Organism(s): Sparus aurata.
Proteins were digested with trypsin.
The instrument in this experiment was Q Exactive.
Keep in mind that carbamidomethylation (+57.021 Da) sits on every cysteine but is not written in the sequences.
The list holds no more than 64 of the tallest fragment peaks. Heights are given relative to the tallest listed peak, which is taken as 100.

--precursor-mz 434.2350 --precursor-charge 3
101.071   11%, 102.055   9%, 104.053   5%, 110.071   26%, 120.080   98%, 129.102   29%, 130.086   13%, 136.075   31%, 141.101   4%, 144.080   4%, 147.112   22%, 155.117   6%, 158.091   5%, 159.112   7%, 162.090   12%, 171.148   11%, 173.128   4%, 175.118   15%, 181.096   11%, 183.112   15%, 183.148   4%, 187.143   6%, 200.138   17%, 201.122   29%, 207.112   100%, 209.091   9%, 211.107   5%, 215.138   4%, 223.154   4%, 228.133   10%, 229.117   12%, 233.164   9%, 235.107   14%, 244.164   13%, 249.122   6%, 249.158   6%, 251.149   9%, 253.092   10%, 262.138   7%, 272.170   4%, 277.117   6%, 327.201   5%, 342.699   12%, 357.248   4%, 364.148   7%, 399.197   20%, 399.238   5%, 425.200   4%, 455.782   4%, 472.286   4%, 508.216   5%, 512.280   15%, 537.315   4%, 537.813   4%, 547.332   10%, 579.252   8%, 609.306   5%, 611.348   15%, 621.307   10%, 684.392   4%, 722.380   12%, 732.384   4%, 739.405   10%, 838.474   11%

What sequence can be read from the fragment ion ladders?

The precursor's neutral mass is 1299.683 Da, given m/z 434.2350 and charge 3+.

We read the y series from the C-terminus, starting from water plus a proton (19.018):
y1 147.112: +128.094 = K
y2 262.138: +115.026 = D
y3 399.197: +137.059 = H
y4 512.280: +113.083 = L/I
y5 611.348: +99.068 = V
y6 739.405: +128.057 = Q
y7 838.474: +99.069 = V
Between the last y ion and the whole peptide (MH+): 462.22 = a stretch of undetermined residues

With a proton (1.007) as the starting point, the b ladder from the N-terminus reads:
b2 235.107: +234.100 = tentatively A + Y, or F + S, or H + P, order unknown
b3 364.148: +129.041 = E

From b 364.148, y 838.474 and the neutral mass: 99.08 = V

These singly charged ions give only part of the sequence: <gap 234.100>EVVQVLHDK. Mass does not tell L from I, so L stands for either.

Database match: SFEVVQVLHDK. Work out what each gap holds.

234.100 = SF (calculated 234.100)
Calculated mass 1299.682 Da; observed 1299.683 Da.

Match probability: 0.99
Explained peaks: 147.112 -> y1 | 262.138 -> y2 | 399.197 -> y3 | 512.280 -> y4 | 611.348 -> y5 | 739.405 -> y6 | 838.474 -> y7 | 235.107 -> b2 | 364.148 -> b3 | 129.102 -> y1-H2O | 130.086 -> y1-NH3 | 722.380 -> y6-NH3 | 207.112 -> a2 | 200.138 -> internal VQ-CO | 201.122 -> internal EV-CO | 211.107 -> internal EV-H2O | 223.154 -> internal LH-CO | 228.133 -> internal VQ | 229.117 -> internal EV | 249.122 -> internal FE-CO | 251.149 -> internal LH | 253.092 -> internal HD | 277.117 -> internal FE | 327.201 -> internal VVQ | 101.071 -> imm. Q | 102.055 -> imm. E | 110.071 -> imm. H | 120.080 -> imm. F